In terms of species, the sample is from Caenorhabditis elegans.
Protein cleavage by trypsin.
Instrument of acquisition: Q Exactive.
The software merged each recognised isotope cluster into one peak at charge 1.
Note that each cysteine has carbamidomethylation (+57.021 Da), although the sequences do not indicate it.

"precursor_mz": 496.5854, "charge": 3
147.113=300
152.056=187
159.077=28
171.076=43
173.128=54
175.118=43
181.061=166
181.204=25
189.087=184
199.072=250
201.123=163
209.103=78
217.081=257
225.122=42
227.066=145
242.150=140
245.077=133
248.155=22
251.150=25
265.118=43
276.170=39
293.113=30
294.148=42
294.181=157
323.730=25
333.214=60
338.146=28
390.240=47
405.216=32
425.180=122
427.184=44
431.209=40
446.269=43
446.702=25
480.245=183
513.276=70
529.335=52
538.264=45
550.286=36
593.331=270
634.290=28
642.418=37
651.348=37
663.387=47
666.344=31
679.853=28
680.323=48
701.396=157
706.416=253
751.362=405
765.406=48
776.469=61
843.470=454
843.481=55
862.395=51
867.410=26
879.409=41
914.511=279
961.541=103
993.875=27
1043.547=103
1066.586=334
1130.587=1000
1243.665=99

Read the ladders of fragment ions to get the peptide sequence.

The precursor's neutral mass is 1486.734 Da, given m/z 496.5854 and charge 3+.

y ladder as read from the C-terminus, with water plus a proton (19.018) as the base:
y1 147.113: +128.095 = K
y3 333.214: +186.101 = a mass that would fit S + V
y4 480.245: +147.031 = M(+15.99)
y5 593.331: +113.086 = L/I
y6 706.416: +113.085 = L/I
y7 843.470: +137.054 = H
y8 914.511: +71.041 = A
y9 1043.547: +129.036 = E
y10 1130.587: +87.040 = S
y11 1243.665: +113.078 = L/I
From the final y ion to the full peptide (MH+): 244.08 = a mass that would fit D + E, or M(+15.99) + P

Putting the steps together: (244.08 Da)LSEAHLLM[+15.9949](186.101 Da)K. This is not a full sequence. Any L could be I.

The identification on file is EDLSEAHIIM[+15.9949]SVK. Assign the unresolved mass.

ED weighs 244.070, for the gap of 244.08.
SV weighs 186.100, for the gap of 186.101.
Whole peptide: calculated 1486.734 Da, measured 1486.734.

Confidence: confident, 99%
Fragment ions: 1130.587 y10, 843.470 y7, 1066.586 y10-64, 147.113 y1, 914.511 y8, 593.331 y5, 217.081 a2, 706.416 y6, 480.245 y4, 201.123 internal LS, 227.066 b2-18, 245.077 b2, 425.180 internal SEAH, 1043.547 y9, 1243.665 y11, 209.103 internal AH, 513.276 y9-18^2, 333.214 y3, 173.128 internal LS-28, 529.335 y5-64, 427.184 b4-18, 642.418 y6-64, 338.146 internal EAH, 679.853 y12^2, 251.150 internal HI